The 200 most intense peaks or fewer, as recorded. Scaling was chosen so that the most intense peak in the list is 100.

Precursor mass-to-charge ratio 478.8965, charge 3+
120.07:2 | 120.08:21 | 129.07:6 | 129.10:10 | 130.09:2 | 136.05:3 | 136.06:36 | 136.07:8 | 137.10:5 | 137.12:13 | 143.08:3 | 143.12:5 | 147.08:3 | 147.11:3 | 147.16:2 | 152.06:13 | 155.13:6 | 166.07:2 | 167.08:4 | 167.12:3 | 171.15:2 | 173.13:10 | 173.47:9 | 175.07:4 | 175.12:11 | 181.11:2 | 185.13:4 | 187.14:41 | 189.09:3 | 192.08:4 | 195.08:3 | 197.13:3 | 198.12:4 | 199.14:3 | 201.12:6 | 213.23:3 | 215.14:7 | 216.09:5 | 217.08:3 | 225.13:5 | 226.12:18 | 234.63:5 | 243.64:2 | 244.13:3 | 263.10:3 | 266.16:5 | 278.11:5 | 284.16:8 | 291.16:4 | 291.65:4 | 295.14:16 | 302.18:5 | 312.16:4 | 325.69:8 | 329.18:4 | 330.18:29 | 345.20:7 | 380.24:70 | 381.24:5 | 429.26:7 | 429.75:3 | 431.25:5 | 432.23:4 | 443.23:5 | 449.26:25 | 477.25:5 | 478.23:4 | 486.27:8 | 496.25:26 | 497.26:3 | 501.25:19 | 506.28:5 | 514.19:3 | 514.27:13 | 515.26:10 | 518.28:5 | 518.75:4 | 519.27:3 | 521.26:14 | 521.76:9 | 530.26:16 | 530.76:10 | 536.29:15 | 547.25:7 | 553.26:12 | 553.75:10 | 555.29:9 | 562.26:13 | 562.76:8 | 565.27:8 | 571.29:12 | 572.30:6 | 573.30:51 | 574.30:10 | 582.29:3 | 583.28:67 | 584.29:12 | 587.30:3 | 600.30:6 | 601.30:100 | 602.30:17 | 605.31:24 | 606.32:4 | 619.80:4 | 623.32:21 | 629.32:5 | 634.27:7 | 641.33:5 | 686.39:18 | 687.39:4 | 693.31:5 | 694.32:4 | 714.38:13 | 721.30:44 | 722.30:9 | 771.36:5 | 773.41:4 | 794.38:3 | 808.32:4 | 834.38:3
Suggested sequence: R[+10.0083]YPSSISSS[+79.9663]PQK[+8.0142]
Posterior probability: 98%
Mods: a heavy SILAC label on R1, phosphorylation on S9 and a heavy SILAC label on K12
Elemental formula: C45[13C]12H94N11[15N]6O23P
Monoisotopic mass: 1433.6671 Da
Explained intensity: 54%
Bond coverage: 7 of 11
Source protein: Ubiquitin-associated protein 2-like (UBAP2L, Q14157)
Organism: Homo sapiens
Order not shown by the fragments: R1-Y2, P3-S4, S8-S9, P10-Q11
Annotation: imm Y 136.07, y1-H2O 137.12, SS-CO internal 147.08, y1 155.13, SI-CO internal 173.13, SS internal 175.07, PQ-CO internal 198.12, SI internal 201.12, y4-H3PO4²⁺ 225.13, PQ internal 226.12, y2-NH3 266.16, a2 302.18, b2 330.18, y3 380.24, y3 iso1 381.24, y4-H3PO4 449.26, a4 486.27, b4-H2O 496.25, b4-H2O iso1 497.26, b4 514.27, y5-H3PO4 536.29, y10²⁺ 553.26, y10²⁺ iso1 553.75, a5 573.30, a5 iso1 574.30, b5-H2O 583.28, b5-H2O iso1 584.29, b5 601.30, b5 iso1 602.30, y6-H3PO4 623.32, y5 634.27, a6 686.39, a6 iso1 687.39, b6 714.38, y6 721.30, y6 iso1 722.30, y7 834.38

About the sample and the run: The origin of the sample is Homo sapiens. Spectrometer: Orbitrap Fusion.